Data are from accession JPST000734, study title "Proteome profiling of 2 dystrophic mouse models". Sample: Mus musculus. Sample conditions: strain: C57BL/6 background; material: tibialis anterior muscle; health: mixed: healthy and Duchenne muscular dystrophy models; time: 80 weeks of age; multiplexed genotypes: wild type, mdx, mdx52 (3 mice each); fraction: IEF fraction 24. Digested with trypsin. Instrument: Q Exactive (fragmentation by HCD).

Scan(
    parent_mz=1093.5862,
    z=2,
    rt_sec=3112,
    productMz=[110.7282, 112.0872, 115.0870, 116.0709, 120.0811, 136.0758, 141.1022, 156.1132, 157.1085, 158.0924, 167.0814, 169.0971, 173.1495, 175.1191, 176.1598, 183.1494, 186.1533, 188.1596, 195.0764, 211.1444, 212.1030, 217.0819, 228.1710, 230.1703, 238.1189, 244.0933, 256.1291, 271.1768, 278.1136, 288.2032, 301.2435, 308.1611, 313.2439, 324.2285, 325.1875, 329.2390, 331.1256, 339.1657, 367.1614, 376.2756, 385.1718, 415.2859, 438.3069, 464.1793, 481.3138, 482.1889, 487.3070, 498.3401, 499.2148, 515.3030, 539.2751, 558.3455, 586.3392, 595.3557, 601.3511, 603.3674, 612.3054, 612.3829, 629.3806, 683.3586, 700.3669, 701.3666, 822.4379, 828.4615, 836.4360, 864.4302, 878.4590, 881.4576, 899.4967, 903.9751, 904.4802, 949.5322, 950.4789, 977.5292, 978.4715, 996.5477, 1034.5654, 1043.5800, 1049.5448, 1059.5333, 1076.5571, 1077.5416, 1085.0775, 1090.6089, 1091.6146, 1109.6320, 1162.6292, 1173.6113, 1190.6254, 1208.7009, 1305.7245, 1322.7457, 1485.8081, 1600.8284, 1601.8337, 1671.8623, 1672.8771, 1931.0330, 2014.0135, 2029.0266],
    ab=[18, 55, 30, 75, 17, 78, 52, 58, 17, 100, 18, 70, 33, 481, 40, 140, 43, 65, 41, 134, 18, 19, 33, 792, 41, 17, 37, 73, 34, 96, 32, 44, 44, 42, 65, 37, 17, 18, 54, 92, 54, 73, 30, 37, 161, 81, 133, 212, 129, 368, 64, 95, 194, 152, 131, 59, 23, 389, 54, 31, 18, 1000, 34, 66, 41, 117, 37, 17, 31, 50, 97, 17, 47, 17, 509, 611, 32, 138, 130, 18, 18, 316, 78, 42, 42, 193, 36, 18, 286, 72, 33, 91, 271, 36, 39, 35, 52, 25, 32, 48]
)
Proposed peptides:
  (+229.16)-GK(+100.02)ADYNVLPASENPLLR (probable)
Mods: a TMT 6/10/11-plex tag on the N-terminus and succinylation on K2 | Formula: C94[13C]4H157N24[15N]O31 | Share of listed intensity explained: 81% | Backbone bonds with an ion: 13 of 16 | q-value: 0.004 | Observed mass: 2185.158 Da
Peak labels: 175.1191 [y1] | 288.2032 [y2] | 498.3401 [y4] | 612.3829 [y5] | 828.4615 [y7] | 899.4967 [y8] | 996.5477 [y9] | 1109.6320 [y10] | 1208.7009 [y11] | 1322.7457 [y12] | 1485.8081 [y13] | 1600.8284 [y14] | 1671.8623 [y15] | 836.4360 [y15²⁺] | 515.3030 [b2] | 586.3392 [b3] | 701.3666 [b4] | 864.4302 [b5] | 978.4715 [b6] | 1077.5416 [b7] | 1190.6254 [b8] | 157.1085 [y1-H2O] | 158.0924 [y1-NH3] | 271.1768 [y2-NH3] | 481.3138 [y4-NH3] | 595.3557 [y5-NH3] | 1091.6146 [y10-H2O] | 1305.7245 [y12-NH3] | 683.3586 [b4-H2O] | 1059.5333 [b7-H2O] | 487.3070 [a2] | 558.3455 [a3] | 950.4789 [a6] | 1049.5448 [a7] | 1162.6292 [a8] | 1085.0775 [p-NH3²⁺] | 141.1022 [internal PA-CO] | 169.0971 [internal PA] | 183.1494 [internal LP-CO] | 211.1444 [internal LP] | 212.1030 [internal NP] | 217.0819 [internal SE] | 238.1189 [internal PAS-H2O] | 244.0933 [internal EN] | 256.1291 [internal PAS] | 278.1136 [internal YN] | 324.2285 [internal PLL] | 325.1875 [internal NPL] | 331.1256 [internal SEN] | 385.1718 [internal PASE] | 464.1793 [internal ADYN] | 499.2148 [internal PASEN] | 112.0872 [imm. R-NH3] | 136.0758 [imm. Y] | 230.1703 [cleaved tag] | 1601.8337 [y14+i] | 1672.8771 [y15+i]